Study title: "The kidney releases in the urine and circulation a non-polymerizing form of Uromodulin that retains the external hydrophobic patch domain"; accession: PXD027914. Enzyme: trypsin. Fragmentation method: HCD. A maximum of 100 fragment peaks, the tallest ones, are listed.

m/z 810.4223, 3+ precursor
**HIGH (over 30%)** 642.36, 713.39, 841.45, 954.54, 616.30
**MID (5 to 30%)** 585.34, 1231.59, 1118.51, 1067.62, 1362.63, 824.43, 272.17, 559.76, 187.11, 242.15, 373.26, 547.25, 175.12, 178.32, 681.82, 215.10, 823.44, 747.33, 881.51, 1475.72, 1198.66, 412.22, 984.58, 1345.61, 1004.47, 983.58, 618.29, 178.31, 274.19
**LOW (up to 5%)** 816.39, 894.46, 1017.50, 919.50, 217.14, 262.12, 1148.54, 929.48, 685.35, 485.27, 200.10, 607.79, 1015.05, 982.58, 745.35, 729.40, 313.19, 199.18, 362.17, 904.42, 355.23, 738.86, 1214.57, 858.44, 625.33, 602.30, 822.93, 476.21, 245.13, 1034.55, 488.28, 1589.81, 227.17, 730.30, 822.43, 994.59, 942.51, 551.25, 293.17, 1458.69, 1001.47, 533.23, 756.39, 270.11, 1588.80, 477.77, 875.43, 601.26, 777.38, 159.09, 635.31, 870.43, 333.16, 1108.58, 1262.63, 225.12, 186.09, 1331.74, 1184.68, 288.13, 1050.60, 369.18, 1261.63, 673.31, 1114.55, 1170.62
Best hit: DVFNAAEKENLMILQAGPDVVR - 0.99
PTMs: none
Formula: C106H173N29O34S
Bond coverage: 20 of 21
Measured neutral mass: 2428.245 Da
Marked peaks:
175.12 → y1
186.09 → internal NA
187.11 → a2
199.18 → internal IL-CO
200.10 → internal QA
215.10 → b2
217.14 → internal LM-CO
227.17 → internal IL
242.15 → internal LQ
245.13 → internal LM
262.12 → internal FN
270.11 → internal GPD
274.19 → y2
293.17 → y5++
313.19 → internal LQA
333.16 → internal FNA
355.23 → internal ILQ
362.17 → b3
369.18 → internal GPDV
373.26 → y3
412.22 → y8-H2O++
476.21 → b4
477.77 → y9++
485.27 → internal KENL
488.28 → y4
547.25 → b5
551.25 → b10-NH3++
559.76 → b10++
585.34 → y5
601.26 → b6-NH3
607.79 → b11-NH3++
616.30 → b11++
618.29 → b6
625.33 → y6-NH3
642.36 → y6
673.31 → b12-NH3++
681.82 → b12++
713.39 → y7
730.30 → b7-NH3
747.33 → b7
823.44 → y8-H2O
824.43 → y8-NH3
841.45 → y8
875.43 → b8
894.46 → b16++
954.54 → y9
1004.47 → b9
1034.55 → y19++
1050.60 → y10-NH3
1067.62 → y10
1118.51 → b10
1198.66 → y11
1214.57 → b11-NH3
1231.59 → b11
1345.61 → b12-NH3
1362.63 → b12
1458.69 → b13-NH3
1475.72 → b13
1588.80 → b14
1589.81 → b14 isotope